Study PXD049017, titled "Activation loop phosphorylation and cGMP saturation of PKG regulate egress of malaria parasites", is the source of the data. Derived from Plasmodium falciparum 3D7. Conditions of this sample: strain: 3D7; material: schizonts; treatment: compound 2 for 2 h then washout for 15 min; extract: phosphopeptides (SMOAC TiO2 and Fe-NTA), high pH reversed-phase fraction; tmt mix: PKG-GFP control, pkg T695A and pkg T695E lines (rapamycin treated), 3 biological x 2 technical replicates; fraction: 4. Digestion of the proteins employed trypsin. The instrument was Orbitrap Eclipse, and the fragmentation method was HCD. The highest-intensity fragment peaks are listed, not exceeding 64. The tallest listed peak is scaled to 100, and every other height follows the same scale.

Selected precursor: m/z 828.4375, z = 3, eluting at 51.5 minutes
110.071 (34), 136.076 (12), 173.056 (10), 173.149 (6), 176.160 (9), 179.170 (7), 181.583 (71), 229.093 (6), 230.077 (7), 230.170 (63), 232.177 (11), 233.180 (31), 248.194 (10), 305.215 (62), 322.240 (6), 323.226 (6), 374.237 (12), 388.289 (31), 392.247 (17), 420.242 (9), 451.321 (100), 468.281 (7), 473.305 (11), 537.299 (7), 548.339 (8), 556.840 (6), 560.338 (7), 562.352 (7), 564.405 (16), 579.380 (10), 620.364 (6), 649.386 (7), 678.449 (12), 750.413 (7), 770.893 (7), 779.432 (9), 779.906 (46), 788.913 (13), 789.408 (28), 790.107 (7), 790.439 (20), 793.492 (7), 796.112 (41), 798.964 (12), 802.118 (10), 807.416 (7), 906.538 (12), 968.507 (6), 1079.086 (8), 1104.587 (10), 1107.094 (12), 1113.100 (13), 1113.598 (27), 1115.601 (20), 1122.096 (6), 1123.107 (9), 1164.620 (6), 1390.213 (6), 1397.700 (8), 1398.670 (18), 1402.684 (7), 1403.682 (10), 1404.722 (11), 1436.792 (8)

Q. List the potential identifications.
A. (tmtpro)-SVS(ph)NDK(tmtpro)EENNNLK(tmtpro)
Est. probability: 95%
Also possible: none found

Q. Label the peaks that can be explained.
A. 451.321 = y1 | 305.215 = whole tag | 789.408 = b5-H3PO4 | 392.247 = b1 | 564.405 = y2 | 678.449 = y3 | 798.964 = y8^2 | 906.538 = y5 | 473.305 = b2-H2O | 560.338 = b3-H3PO4 | 1164.620 = y7

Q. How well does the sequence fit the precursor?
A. We calculate m/z 828.4368, so the error is +0.8 ppm.

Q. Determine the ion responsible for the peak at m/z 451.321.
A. m/z 451.321 is due to y1, that is, the last residue (K), charge 1+.